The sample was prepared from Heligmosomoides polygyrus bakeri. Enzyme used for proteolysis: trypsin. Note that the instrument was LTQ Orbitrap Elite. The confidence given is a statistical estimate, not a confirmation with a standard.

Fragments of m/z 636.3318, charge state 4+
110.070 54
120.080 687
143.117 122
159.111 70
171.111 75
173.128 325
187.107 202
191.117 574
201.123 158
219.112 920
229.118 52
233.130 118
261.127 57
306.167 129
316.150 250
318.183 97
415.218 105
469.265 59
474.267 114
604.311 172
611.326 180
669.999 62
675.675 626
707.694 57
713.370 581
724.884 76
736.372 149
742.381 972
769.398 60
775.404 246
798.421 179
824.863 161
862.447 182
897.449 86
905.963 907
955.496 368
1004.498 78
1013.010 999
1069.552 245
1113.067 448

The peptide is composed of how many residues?
Residues: 22.

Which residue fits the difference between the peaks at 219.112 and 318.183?
Gap of 99.071 observed, consistent with residue mass 99.068 for valine (V).

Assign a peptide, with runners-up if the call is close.
FAVSLDVSQFRPEELNVHLEGR (99%)

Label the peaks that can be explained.
474.267 y4
611.326 y5
306.167 y5^2+
469.265 y8^2+
724.884 y12^2+
798.421 y13^2+
862.447 y14^2+
905.963 y15^2+
604.311 y15^3+
955.496 y16^2+
1013.010 y17^2+
675.675 y17^3+
1069.552 y18^2+
713.370 y18^3+
1113.067 y19^2+
742.381 y19^3+
775.404 y20^3+
219.112 b2
318.183 b3
897.449 y15-NH3^2+
1004.498 y17-NH3^2+
191.117 a2
143.117 AV-CO internal
159.111 VS-CO internal
171.111 AV internal
173.128 SL-CO internal
187.107 VS internal
201.123 SL internal
229.118 LD internal
316.150 SLD internal
415.218 VSLD internal
110.070 imm. H
120.080 imm. F

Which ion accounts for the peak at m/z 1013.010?
m/z 1013.010 is labelled y17^2+, which refers to the last 17 residues (DVSQFRPEELNVHLEGR), charge 2+.